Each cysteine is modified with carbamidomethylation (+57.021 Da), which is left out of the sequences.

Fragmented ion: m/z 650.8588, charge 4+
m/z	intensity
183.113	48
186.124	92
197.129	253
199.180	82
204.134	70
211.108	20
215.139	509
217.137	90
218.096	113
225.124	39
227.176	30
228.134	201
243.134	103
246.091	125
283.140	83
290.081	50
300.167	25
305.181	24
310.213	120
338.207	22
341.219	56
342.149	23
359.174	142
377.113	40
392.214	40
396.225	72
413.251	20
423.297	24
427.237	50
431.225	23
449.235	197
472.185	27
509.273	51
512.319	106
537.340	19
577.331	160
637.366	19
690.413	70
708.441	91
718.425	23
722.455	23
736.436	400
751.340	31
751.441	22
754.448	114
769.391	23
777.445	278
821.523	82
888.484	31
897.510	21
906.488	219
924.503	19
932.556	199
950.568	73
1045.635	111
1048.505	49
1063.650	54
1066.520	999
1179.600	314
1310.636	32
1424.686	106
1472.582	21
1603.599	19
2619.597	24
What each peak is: y2 at 204.134, y3 at 305.181, y4 at 392.214, y5 at 449.235, y5^2+ at 225.124, y6 at 577.331, y7 at 690.413, y8 at 777.445, y9 at 906.488, y10 at 1066.520, y11 at 1179.600, y12 at 1310.636, y13 at 1424.686, y14^2+ at 769.391, b2 at 243.134, b7 at 754.448, b9 at 950.568, b10 at 1063.650, y2-18 at 186.124, y5-18 at 431.225, y9-18 at 888.484, y10-18 at 1048.505, b3-18 at 338.207, b5-18 at 509.273, b6-18 at 637.366, b7-18 at 736.436, b9-18 at 932.556, b10-18 at 1045.635, a2 at 215.139, int VP at 197.129, int IL-28 at 199.180, int NM-28 at 218.096, int IL at 227.176, int LN at 228.134, int NM at 246.091, int CE at 290.081, int NGK at 300.167, int PVL at 310.213, int ILN at 341.219, int LNM at 359.174, int CES at 377.113, int LNGK at 413.251, int PVLL at 423.297, int PVLLN at 537.340
Best hit: EILNGKVPVLLNMICESLKGSTGK (very high)
Modifications: only the fixed ones
Chemical formula: C113H198N30O35S2
Calculated mass: 2599.4077 Da
Explained intensity: 86%
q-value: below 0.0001
Neutral mass: 2599.406 Da
Residues whose order the peaks leave open: E1-I2, L3-V7, P8-V9, G23-K24

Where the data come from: The sample under study is from Schistosoma mansoni. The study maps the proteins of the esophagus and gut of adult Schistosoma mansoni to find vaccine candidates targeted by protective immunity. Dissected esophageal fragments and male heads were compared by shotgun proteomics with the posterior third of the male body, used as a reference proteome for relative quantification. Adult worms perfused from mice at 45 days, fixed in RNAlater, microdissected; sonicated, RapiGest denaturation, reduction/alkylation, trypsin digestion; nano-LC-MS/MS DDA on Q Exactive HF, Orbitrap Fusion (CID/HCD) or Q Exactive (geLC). Recorded for this sample: material: esophageal fragment; time: adult, 45 days after mouse infection. Cleaved with trypsin.